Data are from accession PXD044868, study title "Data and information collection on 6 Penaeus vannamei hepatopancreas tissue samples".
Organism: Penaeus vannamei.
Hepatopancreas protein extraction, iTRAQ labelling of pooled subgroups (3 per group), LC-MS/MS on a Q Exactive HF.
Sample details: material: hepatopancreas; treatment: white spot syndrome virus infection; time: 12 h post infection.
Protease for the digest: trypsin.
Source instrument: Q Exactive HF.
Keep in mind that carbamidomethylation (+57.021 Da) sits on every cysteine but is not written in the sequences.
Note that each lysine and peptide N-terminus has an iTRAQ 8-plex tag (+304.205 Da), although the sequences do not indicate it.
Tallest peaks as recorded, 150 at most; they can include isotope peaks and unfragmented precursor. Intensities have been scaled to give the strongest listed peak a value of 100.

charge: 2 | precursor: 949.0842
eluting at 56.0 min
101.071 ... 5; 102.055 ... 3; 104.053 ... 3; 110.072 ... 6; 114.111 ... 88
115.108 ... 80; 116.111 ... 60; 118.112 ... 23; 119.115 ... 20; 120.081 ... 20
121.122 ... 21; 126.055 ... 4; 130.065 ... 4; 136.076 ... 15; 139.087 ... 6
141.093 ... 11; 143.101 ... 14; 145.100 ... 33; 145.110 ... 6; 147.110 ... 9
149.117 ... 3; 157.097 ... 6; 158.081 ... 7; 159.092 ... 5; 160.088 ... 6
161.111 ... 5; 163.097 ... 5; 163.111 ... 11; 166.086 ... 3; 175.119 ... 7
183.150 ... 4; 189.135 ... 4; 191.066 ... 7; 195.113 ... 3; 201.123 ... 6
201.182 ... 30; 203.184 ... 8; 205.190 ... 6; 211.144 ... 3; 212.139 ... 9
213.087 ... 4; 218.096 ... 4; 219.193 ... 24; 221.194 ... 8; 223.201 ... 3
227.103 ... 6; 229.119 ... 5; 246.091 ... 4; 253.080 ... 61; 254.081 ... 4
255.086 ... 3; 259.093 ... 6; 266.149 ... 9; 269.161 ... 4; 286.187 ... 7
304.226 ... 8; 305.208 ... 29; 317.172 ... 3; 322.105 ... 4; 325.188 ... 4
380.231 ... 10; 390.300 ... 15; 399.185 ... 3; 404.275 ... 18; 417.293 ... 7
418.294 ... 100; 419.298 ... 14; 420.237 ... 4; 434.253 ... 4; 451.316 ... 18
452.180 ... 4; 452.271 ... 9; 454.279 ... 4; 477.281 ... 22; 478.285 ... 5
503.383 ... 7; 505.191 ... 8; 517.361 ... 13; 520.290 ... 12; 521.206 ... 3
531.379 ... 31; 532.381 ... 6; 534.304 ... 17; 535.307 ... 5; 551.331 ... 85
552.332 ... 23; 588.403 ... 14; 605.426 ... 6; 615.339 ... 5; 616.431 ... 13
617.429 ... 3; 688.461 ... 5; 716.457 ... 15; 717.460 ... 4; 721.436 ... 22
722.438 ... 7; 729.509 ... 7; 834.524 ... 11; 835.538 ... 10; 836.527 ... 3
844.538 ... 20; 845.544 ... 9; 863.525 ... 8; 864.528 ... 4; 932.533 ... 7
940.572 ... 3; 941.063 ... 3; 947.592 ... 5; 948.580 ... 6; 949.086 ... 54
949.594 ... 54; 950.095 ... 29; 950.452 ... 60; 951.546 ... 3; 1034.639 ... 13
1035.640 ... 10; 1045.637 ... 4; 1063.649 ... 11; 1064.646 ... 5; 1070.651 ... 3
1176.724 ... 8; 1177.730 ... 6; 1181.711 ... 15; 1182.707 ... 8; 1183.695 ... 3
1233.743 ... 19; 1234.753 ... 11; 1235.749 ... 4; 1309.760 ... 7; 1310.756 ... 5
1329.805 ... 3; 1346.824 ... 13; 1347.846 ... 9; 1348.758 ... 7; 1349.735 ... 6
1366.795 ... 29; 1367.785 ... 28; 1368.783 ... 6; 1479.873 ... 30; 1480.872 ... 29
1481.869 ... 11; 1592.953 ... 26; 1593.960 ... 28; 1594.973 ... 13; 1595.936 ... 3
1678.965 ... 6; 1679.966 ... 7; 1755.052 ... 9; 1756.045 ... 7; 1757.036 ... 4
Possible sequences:
- LLGQFSLIGIPPAPR(+14.02) [0.90]
Modified residues: methylation on R15 | Theoretical neutral mass: 1896.1504 Da | Bonds covered: 12 of 14 | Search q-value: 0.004 | Observed mass: 1896.154 Da | Order not shown by the fragments: S6-L7, P12-A13
Labelled peaks: 101.071 [imm Q] | 114.111 [tag reporter] | 115.108 [tag reporter] | 116.111 [tag reporter] | 118.112 [tag reporter] | 119.115 [tag reporter] | 121.122 [tag reporter] | 183.150 [int(IP-28)] | 189.135 [y1] | 195.113 [int(PP)] | 201.123 [int(SL)] | 211.144 [int(IP)] | 266.149 [int(PPA)] | 269.161 [y2-17] | 286.187 [y2] | 390.300 [a1] | 418.294 [b1] | 419.298 [b1+i] | 454.279 [y4] | 503.383 [a2] | 531.379 [b2] | 532.381 [b2+i] | 534.304 [y5-17] | 535.307 [y5-17+i] | 551.331 [y5] | 552.332 [y5+i] | 588.403 [b3] | 716.457 [b4] | 717.460 [b4+i] | 721.436 [y7] | 722.438 [y7+i] | 834.524 [y8] | 835.538 [a5] | 863.525 [b5] | 864.528 [b5+i] | 932.533 [b6-18] | 940.572 [precursor-17(2+)] | 949.086 [precursor(2+)] | 949.594 [precursor(2+)+i] | 950.095 [precursor(2+)+2i] | 1034.639 [y10] | 1035.640 [y10+i] | 1045.637 [b7-18] | 1063.649 [b7] | 1064.646 [b7+i] | 1176.724 [b8] | 1177.730 [b8+i] | 1181.711 [y11] | 1182.707 [y11+i] | 1233.743 [b9] | 1234.753 [b9+i] | 1235.749 [b9+2i] | 1309.760 [y12] | 1310.756 [y12+i] | 1329.805 [b10-17] | 1346.824 [b10] | 1348.758 [y13-18] | 1349.735 [y13-17] | 1366.795 [y13] | 1479.873 [y14] | 1480.872 [y14+i] | 1481.869 [y14+2i] | 1593.960 [b13-18] | 1594.973 [b13-18+i]